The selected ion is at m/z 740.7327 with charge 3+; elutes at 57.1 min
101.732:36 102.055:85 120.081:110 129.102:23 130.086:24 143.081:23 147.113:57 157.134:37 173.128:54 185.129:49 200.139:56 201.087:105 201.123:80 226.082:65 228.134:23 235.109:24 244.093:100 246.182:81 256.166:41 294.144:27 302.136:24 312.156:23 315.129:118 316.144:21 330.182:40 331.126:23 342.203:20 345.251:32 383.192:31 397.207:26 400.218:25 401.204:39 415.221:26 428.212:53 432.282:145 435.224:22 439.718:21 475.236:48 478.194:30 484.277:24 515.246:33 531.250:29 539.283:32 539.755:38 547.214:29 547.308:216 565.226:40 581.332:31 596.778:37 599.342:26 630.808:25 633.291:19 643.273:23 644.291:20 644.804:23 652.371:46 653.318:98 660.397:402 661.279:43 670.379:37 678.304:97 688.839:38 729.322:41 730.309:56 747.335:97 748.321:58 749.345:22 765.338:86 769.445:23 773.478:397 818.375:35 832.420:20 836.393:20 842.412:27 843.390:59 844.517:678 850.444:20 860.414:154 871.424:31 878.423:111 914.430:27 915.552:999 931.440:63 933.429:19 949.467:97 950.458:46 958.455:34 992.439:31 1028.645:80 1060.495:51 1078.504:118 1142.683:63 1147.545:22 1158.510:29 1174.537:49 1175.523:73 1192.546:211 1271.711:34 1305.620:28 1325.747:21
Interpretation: LSFSNESIAENIAALIDSVVK, confident
Modifications: none
Calculated mass: 2219.1685 Da
Bond coverage: 17 of 20
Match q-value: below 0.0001
Measured neutral mass: 2219.176 Da
Order not fixed by the main ion series: L1-S2, F3-S4, N5-E6
Ions assigned:
  102.055 Imm-E
  120.081 Imm-F
  129.102 y1-H2O
  130.086 y1-NH3
  143.081 int. AA
  147.113 y1
  157.134 int. IA-CO
  173.128 y3^2
  185.129 int. IA
  200.139 int. NI-CO
  201.087 int. AE
  201.123 b2
  226.082 int. NE-H2O
  228.134 int. NI
  235.109 int. SF
  244.093 int. NE
  246.182 y2
  256.166 int. IAA
  302.136 int. DSV
  315.129 int. AEN
  330.182 b3-H2O
  331.126 int. SNE
  342.203 int. LID
  345.251 y3
  401.204 int. ESIA
  415.221 int. IDSV
  428.212 int. IAEN
  432.282 y4
  435.224 b4
  478.194 int. FSNE
  531.250 b5-H2O
  547.308 y5
  660.397 y6
  661.279 b6-NH3
  678.304 b6
  747.335 b7-H2O
  748.321 b7-NH3
  765.338 b7
  773.478 y7
  844.517 y8
  860.414 b8-H2O
  878.423 b8
  915.552 y9
  931.440 b9-H2O
  949.467 b9
  1028.645 y10
  1060.495 b10-H2O
  1078.504 b10
  1142.683 y11
  1174.537 b11-H2O
  1175.523 b11-NH3
  1192.546 b11
  1271.711 y12
  1305.620 b12
  1325.747 y13-NH3

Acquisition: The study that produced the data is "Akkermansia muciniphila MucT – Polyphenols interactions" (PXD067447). The sample comes from Akkermansia muciniphila ATCC BAA-835. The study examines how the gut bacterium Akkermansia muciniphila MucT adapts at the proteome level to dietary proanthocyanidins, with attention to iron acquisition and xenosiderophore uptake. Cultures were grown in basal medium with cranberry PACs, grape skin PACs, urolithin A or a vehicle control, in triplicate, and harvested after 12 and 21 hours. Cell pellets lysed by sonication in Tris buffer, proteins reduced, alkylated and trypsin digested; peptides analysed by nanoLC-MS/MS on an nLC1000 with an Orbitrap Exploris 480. Recorded for this sample: strain: MucT (ATCC BAA-835); material: cells; medium: basal medium; treatment: vehicle control; time: 21 h. The peptides result from digestion with trypsin. Instrument = Orbitrap Exploris 480; fragmentation = HCD.